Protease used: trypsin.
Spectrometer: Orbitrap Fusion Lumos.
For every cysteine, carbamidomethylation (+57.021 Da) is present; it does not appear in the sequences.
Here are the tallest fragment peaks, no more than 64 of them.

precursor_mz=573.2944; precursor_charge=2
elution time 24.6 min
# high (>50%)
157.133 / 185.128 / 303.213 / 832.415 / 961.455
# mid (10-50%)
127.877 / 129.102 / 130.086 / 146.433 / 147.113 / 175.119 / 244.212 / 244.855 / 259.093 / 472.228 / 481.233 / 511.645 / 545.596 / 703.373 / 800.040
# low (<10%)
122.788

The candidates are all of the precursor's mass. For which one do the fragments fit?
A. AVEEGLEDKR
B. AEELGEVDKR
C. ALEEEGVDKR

Final answer: C, ALEEEGVDKR.

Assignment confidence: 0.99
Interpreted peaks: 175.119 is y1, 303.213 is y2, 703.373 is y6, 832.415 is y7, 961.455 is y8, 481.233 is y8++, 185.128 is b2, 472.228 is y8-H2O++, 157.133 is a2, 259.093 is int. EE